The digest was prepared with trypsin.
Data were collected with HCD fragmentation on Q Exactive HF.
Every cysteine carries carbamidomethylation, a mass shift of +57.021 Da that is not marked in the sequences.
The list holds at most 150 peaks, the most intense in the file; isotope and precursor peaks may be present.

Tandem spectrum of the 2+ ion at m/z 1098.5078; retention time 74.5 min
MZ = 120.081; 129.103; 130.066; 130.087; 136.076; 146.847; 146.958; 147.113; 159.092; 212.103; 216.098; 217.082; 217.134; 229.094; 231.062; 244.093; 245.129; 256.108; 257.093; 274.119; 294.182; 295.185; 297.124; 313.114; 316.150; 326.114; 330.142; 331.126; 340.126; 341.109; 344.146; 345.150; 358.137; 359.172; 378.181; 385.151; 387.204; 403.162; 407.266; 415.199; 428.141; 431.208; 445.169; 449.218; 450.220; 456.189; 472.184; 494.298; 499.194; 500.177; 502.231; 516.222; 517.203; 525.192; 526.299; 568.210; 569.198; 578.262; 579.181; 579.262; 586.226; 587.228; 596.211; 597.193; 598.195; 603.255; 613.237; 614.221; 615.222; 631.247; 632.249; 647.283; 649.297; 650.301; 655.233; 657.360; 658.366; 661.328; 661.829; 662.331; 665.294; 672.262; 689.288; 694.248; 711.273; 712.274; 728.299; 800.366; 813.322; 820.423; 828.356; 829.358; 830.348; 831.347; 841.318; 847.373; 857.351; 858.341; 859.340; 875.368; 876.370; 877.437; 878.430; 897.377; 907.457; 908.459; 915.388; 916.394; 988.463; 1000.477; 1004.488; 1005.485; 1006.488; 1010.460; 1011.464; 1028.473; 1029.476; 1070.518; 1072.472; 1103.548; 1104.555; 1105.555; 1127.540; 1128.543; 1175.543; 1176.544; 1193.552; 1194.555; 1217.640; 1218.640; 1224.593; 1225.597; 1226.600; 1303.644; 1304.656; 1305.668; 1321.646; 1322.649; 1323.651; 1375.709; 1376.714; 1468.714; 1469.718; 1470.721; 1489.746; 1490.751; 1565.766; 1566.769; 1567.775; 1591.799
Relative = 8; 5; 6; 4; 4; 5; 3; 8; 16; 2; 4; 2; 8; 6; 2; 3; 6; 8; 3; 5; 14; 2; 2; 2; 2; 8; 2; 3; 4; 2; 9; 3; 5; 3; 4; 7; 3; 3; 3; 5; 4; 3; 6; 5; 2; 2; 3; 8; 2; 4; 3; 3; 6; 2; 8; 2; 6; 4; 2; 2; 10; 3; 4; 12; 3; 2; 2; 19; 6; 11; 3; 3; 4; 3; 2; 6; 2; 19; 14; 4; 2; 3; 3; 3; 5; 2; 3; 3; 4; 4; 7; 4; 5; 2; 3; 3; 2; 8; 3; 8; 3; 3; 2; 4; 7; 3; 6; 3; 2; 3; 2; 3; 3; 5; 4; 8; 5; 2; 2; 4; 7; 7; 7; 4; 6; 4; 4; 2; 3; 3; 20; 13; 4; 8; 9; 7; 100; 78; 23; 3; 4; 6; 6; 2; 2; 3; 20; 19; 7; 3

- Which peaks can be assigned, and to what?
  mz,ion
147.113,y1 +K
294.182,y2 +F
407.266,y3 +I
494.298,y4 +S
657.360,y5 +Y
820.423,y6 +Y
907.457,y7 +S
1070.518,y8 +Y
1127.540,y9 +G
1224.593,y10 +P
1321.646,y11 +P
661.328,y11²⁺
1468.714,y12 +F
1565.766,y13 +P
274.119,b2 +WS
403.162,b3 +E
517.203,b4 +N
631.247,b5 +N
728.299,b6 +P
875.368,b7 +F
129.103,y1-H2O
130.087,y1-NH3
1303.644,y11-H2O
256.108,b2-H2O
385.151,b3-H2O
499.194,b4-H2O
500.177,b4-NH3
613.237,b5-H2O
614.221,b5-NH3
711.273,b6-NH3
857.351,b7-H2O
858.341,b7-NH3
603.255,a5
847.373,a7
212.103,internal NP
216.098,internal EN-CO
217.082,internal SE
217.134,internal PF-CO
229.094,internal NN
244.093,internal EN
245.129,internal PF
313.114,internal SEN-H2O
331.126,internal SEN
340.126,internal ENN-H2O
358.137,internal ENN
359.172,internal NPF
415.199,internal PPGY
445.169,internal SENN
502.231,internal PPGYS
665.294,internal PPGYSY
120.081,immonium F
136.076,immonium Y
159.092,immonium W
295.185,y2+i
615.222,b5-NH3+i
632.249,b5+i
658.366,y5+i
661.829,y11²⁺+i
662.331,y11²⁺+2i
712.274,b6-NH3+i
859.340,b7-NH3+i
876.370,b7+i
908.459,y7+i
1128.543,y9+i
1225.597,y10+i
1226.600,y10+2i
1304.656,y11-H2O+i
1305.668,y11-H2O+2i
1322.649,y11+i
1323.651,y11+2i
1469.718,y12+i
1470.721,y12+2i
1566.769,y13+i
1567.775,y13+2i

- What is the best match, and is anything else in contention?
  * WSENNPFPPGYSYYSIFK - 0.99